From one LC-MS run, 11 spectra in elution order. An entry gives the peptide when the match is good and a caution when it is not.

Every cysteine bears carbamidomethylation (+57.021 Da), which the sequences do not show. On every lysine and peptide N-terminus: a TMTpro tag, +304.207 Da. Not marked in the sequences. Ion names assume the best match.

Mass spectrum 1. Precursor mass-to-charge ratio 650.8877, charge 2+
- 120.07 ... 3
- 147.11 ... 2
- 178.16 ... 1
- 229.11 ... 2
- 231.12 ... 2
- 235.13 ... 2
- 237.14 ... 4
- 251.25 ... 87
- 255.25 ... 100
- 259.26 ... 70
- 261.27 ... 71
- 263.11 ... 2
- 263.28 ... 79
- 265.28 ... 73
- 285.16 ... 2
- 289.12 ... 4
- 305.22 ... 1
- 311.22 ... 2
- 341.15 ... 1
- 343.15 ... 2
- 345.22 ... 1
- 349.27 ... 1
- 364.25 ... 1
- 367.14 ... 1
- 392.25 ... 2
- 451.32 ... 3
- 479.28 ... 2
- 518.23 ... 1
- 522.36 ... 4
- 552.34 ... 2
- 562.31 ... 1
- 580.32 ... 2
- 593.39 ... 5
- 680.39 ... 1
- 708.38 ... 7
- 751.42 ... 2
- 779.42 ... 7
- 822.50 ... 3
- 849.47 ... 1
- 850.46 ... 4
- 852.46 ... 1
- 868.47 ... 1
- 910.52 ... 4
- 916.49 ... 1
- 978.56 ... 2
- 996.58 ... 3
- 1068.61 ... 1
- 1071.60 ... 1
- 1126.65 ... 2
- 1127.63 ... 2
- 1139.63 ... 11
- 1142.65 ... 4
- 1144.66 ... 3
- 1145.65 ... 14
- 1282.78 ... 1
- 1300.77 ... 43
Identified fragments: [(305.22, "intact tag"), (364.25, "a1"), (392.25, "b1"), (451.32, "y1"), (479.28, "b2"), (522.36, "y2"), (593.39, "y3"), (680.39, "a5"), (708.38, "b5"), (751.42, "a6"), (779.42, "b6"), (822.50, "y6"), (850.46, "b7"), (1300.77, "parent")]
Call: SSASAAAK (prob. 0.60)

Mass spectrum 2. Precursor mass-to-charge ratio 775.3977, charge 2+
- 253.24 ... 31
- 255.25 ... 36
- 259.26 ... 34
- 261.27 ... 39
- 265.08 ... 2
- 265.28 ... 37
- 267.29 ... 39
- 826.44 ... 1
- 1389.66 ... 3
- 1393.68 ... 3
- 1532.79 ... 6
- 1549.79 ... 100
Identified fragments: [(826.44, "y4"), (1549.79, "parent")]
Call: ACSTCNTK (prob. 0.60)

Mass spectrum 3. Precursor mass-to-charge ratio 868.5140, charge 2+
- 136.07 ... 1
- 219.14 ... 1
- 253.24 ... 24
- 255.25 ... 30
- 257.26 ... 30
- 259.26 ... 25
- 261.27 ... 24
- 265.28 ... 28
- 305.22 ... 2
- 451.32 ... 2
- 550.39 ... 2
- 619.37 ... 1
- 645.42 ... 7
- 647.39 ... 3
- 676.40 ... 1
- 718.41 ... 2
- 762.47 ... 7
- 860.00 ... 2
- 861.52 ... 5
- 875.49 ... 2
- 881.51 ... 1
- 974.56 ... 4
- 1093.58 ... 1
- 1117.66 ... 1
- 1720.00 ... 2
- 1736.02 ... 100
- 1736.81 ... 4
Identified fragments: [(451.32, "y1"), (550.39, "y2"), (619.37, "b3"), (676.40, "b4"), (762.47, "y4"), (860.00, "parent-NH3^2"), (875.49, "b6"), (974.56, "b7"), (1117.66, "y8"), (1736.02, "parent")]
Call: NSLGAQVPDVK (prob. 0.90)
Molecular formula: C64[13C]14H132N16[15N]4O23 | Theoretical neutral mass: 1735.0125 Da | Bonds covered: 6 of 10 | Residues the ladder does not order: N1-L3, A5-Q6, P8-D9

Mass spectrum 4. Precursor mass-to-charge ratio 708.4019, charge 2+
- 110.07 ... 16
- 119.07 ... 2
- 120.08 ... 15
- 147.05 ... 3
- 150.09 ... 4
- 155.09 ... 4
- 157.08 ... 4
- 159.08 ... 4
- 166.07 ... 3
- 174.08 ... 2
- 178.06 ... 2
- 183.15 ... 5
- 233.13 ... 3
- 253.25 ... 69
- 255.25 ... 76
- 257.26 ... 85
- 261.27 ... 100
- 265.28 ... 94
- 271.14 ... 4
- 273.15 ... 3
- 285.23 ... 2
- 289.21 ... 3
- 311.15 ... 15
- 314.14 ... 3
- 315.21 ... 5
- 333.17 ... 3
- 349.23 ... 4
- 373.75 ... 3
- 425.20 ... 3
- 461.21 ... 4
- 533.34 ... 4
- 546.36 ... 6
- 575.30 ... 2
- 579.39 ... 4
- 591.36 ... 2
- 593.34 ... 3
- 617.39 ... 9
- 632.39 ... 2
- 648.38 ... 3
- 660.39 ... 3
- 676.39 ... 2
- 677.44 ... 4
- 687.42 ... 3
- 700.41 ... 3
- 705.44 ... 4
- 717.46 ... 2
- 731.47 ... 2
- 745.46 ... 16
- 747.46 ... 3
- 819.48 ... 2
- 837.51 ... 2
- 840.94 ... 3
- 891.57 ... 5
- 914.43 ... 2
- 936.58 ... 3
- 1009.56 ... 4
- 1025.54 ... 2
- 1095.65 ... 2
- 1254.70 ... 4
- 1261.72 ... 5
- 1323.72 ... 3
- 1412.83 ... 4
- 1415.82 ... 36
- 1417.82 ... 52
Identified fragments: [(110.07, "immonium H"), (120.08, "immonium F"), (314.14, "y3"), (461.21, "y4"), (546.36, "b3"), (617.39, "b4"), (717.46, "a5"), (745.46, "b5")]
Call: GIAAQPLFTGH (prob. 0.45)

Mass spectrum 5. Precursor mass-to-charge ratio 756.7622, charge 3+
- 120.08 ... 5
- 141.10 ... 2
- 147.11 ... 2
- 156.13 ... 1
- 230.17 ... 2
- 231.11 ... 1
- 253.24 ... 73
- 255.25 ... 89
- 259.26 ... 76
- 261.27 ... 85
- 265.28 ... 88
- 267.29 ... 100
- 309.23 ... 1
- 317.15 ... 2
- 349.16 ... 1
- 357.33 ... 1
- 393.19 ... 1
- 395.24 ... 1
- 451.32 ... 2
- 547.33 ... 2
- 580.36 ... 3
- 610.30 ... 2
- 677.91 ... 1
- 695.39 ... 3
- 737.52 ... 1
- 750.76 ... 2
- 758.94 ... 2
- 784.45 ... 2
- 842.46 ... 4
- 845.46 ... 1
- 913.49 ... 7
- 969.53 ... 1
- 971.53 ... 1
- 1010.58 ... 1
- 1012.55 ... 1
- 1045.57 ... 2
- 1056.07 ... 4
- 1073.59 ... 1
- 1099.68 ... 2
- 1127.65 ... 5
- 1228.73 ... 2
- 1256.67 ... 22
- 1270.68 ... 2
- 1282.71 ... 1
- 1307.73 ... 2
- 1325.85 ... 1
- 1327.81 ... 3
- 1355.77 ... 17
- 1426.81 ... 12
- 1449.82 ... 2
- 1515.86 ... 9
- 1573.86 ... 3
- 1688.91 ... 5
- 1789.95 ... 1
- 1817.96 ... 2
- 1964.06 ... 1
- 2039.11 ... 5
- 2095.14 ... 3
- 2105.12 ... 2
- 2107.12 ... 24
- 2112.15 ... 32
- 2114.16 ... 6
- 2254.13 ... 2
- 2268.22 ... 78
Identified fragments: [(120.08, "immonium F"), (451.32, "y1"), (580.36, "y2"), (695.39, "y3"), (737.52, "b1"), (750.76, "parent-H2O^3"), (842.46, "y4"), (913.49, "y5"), (1012.55, "y6"), (1099.68, "a4"), (1127.65, "b4"), (1355.77, "b6"), (1426.81, "b7"), (1573.86, "b8"), (1688.91, "b9"), (1789.95, "a10"), (1817.96, "b10")]
Call: KNFEEVAFDEK (prob. 0.90)
Molecular formula: C85[13C]21H165N17[15N]6O30 | Theoretical neutral mass: 2267.2619 Da | Bonds covered: 8 of 10 | Residues the ladder does not order: N2-E4

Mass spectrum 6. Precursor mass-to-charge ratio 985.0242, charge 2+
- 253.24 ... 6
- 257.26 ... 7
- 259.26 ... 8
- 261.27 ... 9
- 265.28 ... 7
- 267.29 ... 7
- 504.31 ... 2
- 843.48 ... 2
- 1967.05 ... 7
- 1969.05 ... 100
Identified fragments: [(504.31, "b3"), (843.48, "b6"), (1969.05, "parent")]
Call: GAAPELPVPTGGPMAGSR (prob. 0.60)

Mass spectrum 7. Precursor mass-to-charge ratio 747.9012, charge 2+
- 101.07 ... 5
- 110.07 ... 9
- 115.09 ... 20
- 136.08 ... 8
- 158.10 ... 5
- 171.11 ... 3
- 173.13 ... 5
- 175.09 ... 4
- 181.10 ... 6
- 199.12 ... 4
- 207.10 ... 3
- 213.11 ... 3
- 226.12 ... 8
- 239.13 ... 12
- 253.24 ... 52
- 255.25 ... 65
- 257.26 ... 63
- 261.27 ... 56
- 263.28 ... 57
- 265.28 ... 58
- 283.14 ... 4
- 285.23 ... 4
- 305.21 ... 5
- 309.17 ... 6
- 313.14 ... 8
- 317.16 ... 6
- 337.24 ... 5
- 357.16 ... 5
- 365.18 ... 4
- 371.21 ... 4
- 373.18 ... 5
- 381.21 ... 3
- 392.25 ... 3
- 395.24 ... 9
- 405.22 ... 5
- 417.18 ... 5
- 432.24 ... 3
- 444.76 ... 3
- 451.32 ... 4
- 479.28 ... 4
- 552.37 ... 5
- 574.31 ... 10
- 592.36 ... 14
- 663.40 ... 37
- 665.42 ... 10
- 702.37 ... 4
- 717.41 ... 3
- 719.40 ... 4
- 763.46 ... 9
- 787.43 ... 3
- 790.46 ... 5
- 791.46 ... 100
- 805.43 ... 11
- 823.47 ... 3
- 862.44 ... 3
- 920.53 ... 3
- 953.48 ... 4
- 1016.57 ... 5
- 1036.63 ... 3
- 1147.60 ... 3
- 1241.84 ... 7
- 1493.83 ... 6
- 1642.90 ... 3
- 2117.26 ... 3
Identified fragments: [(305.21, "intact tag"), (357.16, "internal PQM"), (392.25, "b1"), (479.28, "b2"), (592.36, "b3"), (663.40, "b4"), (763.46, "a5"), (791.46, "b5"), (1016.57, "b7"), (1147.60, "b8")]
Call: SSLAQPQMMVV (prob. 0.99)
Molecular formula: C58[13C]7H112N14[15N]2O19S2 | Theoretical neutral mass: 1493.7907 Da | Bonds covered: 7 of 10 | Residues the ladder does not order: P6-Q7, M9-V11

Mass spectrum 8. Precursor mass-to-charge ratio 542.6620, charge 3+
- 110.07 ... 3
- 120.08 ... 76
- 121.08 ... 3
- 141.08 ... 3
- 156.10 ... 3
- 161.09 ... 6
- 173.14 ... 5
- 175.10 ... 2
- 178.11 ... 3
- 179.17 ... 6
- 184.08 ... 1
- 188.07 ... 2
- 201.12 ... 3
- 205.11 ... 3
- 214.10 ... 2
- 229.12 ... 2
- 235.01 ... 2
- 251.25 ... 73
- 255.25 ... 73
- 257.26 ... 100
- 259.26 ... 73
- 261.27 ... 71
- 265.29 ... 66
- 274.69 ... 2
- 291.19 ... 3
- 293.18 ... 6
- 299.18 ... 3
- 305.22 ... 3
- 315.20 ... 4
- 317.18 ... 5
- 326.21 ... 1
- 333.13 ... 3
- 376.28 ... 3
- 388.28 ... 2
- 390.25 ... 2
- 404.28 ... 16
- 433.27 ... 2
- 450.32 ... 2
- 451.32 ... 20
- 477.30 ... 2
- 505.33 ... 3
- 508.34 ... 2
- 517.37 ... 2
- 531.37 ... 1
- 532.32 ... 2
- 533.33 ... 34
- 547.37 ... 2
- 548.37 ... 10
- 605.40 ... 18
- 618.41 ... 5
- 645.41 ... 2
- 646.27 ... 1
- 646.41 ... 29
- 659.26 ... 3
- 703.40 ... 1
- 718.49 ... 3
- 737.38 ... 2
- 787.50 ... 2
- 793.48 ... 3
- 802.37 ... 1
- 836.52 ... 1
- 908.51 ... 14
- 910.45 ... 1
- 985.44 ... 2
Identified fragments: [(120.08, "immonium F"), (274.69, "y2^2"), (305.22, "intact tag"), (376.28, "a1"), (404.28, "b1"), (451.32, "y1"), (505.33, "a2"), (533.33, "b2"), (548.37, "y2"), (605.40, "y3"), (618.41, "a3"), (646.41, "b3"), (718.49, "y4"), (793.48, "b4"), (908.51, "b5")]
Call: VEIFDIGPK (prob. 0.99)
Molecular formula: C64[13C]14H126N12[15N]4O20 | Theoretical neutral mass: 1624.9685 Da | Bonds covered: 8 of 8 | Residues the ladder does not order: none

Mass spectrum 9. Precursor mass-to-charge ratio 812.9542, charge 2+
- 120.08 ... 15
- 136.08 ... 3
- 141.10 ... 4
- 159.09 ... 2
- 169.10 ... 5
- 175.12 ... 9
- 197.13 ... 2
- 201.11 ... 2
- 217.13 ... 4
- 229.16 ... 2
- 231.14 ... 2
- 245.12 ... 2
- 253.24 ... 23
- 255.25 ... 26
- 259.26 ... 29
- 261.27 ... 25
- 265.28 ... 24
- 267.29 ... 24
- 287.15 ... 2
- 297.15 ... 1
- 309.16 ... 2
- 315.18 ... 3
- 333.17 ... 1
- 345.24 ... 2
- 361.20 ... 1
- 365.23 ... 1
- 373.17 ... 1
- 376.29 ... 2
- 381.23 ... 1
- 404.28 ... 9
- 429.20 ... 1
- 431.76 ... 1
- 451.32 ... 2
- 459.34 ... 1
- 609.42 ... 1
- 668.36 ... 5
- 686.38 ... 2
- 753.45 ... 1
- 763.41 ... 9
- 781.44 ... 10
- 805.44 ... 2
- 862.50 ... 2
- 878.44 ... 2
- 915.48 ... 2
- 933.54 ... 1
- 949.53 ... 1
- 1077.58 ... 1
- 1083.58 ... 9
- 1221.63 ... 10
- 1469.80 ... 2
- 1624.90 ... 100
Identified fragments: [(120.08, "immonium F"), (175.12, "y1"), (376.29, "a1"), (404.28, "b1"), (763.41, "y6"), (862.50, "b5"), (878.44, "y7"), (933.54, "b6"), (1221.63, "y10"), (1624.90, "parent")]
Call: VPFVDAFQLER (prob. 0.80)

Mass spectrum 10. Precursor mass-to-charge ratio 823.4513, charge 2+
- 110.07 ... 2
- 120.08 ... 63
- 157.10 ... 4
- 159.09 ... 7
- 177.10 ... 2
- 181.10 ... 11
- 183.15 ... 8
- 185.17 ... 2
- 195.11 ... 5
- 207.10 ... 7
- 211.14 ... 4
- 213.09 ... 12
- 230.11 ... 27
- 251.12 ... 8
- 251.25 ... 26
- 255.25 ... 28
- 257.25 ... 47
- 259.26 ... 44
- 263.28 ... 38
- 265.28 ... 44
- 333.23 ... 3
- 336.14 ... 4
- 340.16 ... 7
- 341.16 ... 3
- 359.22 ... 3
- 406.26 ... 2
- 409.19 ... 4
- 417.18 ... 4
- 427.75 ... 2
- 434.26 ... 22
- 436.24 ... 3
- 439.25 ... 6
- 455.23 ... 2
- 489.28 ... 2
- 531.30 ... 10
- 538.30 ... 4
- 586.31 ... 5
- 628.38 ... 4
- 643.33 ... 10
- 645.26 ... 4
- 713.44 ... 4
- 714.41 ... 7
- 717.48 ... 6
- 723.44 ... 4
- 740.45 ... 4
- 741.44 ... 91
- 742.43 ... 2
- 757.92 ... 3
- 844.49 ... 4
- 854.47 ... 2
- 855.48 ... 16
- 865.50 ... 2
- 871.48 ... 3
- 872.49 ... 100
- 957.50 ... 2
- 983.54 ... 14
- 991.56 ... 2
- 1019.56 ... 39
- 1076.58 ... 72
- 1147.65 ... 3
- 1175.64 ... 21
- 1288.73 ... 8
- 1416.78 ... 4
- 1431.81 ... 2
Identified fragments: [(120.08, "immonium F"), (195.11, "internal PP"), (211.14, "internal PL"), (213.09, "y2-NH3"), (230.11, "y2"), (336.14, "internal MFG"), (340.16, "y3-H2O"), (406.26, "a1"), (434.26, "b1"), (531.30, "b2"), (586.31, "internal PPLMF"), (643.33, "internal PPLMFG"), (723.44, "b4-H2O"), (741.44, "b4"), (844.49, "a5"), (854.47, "b5-H2O"), (872.49, "b5"), (991.56, "a6"), (1019.56, "b6"), (1076.58, "b7"), (1147.65, "a8"), (1175.64, "b8"), (1288.73, "b9"), (1416.78, "b10")]
Call: EPPLMFGVLQPN (prob. 0.99)
Molecular formula: C70[13C]7H121N15[15N]2O20S | Theoretical neutral mass: 1644.8870 Da | Bonds covered: 9 of 11 | Residues the ladder does not order: P3-L4, P11-N12

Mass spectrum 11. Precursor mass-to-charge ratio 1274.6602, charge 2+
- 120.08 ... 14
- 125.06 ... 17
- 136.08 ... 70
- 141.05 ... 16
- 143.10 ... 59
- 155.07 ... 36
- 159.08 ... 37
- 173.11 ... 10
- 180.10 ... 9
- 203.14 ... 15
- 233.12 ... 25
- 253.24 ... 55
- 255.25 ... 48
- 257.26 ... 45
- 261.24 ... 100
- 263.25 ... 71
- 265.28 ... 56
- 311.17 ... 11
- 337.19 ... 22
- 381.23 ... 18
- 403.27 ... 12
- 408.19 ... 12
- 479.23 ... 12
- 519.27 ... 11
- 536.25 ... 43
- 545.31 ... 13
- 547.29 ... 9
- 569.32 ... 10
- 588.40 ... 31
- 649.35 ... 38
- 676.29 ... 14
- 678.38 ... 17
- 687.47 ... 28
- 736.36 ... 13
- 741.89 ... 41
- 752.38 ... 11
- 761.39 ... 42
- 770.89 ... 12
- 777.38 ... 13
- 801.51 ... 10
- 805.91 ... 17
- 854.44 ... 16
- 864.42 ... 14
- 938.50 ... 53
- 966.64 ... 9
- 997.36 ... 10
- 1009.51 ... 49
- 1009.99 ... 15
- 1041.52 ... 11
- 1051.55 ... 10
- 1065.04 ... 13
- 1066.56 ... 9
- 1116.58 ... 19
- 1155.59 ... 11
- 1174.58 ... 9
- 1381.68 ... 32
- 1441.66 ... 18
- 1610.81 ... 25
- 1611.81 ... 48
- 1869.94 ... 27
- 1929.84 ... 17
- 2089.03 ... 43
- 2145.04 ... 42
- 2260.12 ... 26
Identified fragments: [(136.08, "immonium Y"), (203.14, "y2"), (588.40, "b3"), (678.38, "y7"), (687.47, "b4"), (801.51, "b6"), (938.50, "y9"), (1066.56, "y11"), (1381.68, "b10"), (1610.81, "b13"), (1611.81, "b13+i"), (2089.03, "b17")]
Call: IGIVGGCQEYTGAPYFAGISAL (prob. 0.90)
Molecular formula: C110[13C]7H179N25[15N]2O34S | Theoretical neutral mass: 2547.3004 Da | Bonds covered: 9 of 21 | Residues the ladder does not order: I1-I3, C7-Y10, G12-A13, P14-Y15, F16-A17, G18-S20, A21-L22

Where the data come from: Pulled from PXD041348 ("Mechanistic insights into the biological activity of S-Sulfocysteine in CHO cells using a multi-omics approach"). Organism of origin: Cricetulus griseus. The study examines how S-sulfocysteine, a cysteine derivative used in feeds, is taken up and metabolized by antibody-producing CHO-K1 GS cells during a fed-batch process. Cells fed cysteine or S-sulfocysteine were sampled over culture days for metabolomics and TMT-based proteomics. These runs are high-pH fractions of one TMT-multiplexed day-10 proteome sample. The sample: run type: fraction series; strain: CHO-K1 GS; material: cells; extract: tryptic peptides, high pH reversed-phase fraction; fraction: fraction 3. Proteins were subjected to digestion with trypsin. Instrument for these spectra: timsTOF Pro.